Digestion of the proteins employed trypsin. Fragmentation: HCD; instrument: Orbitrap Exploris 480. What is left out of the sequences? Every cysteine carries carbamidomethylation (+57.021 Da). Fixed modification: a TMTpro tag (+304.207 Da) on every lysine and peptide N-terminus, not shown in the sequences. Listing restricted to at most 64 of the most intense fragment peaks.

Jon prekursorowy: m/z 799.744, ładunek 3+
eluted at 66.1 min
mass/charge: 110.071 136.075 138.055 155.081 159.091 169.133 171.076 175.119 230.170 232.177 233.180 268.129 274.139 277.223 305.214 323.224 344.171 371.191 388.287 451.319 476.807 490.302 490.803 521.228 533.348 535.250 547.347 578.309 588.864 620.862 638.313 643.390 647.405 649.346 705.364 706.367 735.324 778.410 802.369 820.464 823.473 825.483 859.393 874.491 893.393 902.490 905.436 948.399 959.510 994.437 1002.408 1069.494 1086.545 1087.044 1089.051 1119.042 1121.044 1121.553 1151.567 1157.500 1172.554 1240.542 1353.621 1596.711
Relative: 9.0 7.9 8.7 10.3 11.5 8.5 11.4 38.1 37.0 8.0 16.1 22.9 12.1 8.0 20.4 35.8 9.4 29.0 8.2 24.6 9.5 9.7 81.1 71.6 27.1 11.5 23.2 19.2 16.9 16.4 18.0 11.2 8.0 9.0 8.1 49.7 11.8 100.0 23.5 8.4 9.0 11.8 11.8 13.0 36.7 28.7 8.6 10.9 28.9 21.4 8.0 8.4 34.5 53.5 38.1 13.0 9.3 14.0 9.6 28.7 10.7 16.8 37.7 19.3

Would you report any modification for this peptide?
Yes - oxidation on M6.

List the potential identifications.
KGADIM[Oxidation]YTGTVDCWR [0.99]

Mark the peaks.
y(1) = 175.119; y(3) = 521.228; y(5) = 735.324; y(7) = 893.393; y(8) = 994.437; y(9) = 1157.500; b(4)²⁺ = 490.803; b(5)²⁺ = 547.347; b(6)²⁺ = 620.862; y(2)-NH3 = 344.171; y(10)-CH4SO = 1240.542; y(11)-CH4SO = 1353.621; y(14)-CH4SO = 1596.711; precursor-CH4SO³⁺ = 778.410; Imm-Y = 136.075; Imm-W = 159.091; cleaved tag = 305.214

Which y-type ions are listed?
y1, y3, y5, y7, y8 and y9.

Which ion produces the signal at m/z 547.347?
m/z: 547.347 | Ion: b(5)²⁺ | Description: the first 5 residues (KGADI), charge 2+

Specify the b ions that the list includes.
b4, b5 and b6.